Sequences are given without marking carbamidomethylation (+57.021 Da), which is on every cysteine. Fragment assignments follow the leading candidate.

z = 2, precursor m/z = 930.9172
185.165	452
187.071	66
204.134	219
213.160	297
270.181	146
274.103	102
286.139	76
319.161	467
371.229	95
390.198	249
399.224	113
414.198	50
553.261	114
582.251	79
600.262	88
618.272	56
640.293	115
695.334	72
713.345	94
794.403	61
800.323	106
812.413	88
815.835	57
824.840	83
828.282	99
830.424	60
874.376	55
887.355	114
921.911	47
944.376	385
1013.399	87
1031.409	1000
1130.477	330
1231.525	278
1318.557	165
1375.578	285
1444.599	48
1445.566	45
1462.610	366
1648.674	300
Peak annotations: y2 +GK = 204.134, y3 +N[Deamidated] = 319.161, y4 +A = 390.198, y5 +Y = 553.261, y6 +S = 640.293, y7 +C = 800.323, y8 +S = 887.355, y9 +G = 944.376, y10 +S = 1031.409, y11 +V = 1130.477, y12 +T = 1231.525, y13 +S = 1318.557, y14 +G = 1375.578, y15 +S = 1462.610, y17 +GE = 1648.674, y17^2+ = 824.840, y18^2+ +V = 874.376, b2 +IV = 213.160, b3 +G = 270.181, b4 +E = 399.224, b9 = 830.424, y10-H2O = 1013.399, y15-H2O = 1444.599, y17-H2O^2+ = 815.835, b8-H2O = 713.345, b9-H2O = 812.413, a2 = 185.165, a4 = 371.229, prec-H2O^2+ = 921.911, internal GE = 187.071, internal GES = 274.103, internal VGE = 286.139
First choice: IVGESGSTVSGSCSYAN[Deamidated]GK
Assignment confidence: 99%
Modifications: deamidation on N17
Formula: C75H121N21O32S
Explained intensity: 92%
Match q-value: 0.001
Measured neutral mass: 1859.820 Da
Order not shown by the fragments: G18-K19

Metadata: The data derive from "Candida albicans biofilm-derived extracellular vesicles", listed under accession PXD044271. The sample was obtained from Candida albicans. Recorded for this sample: strain: SC5314; material: biofilm-derived extracellular vesicles; medium: RPMI 1640 with HEPES; time: 48 h biofilm growth. enzyme=trypsin. The instrument used was Q Exactive HF.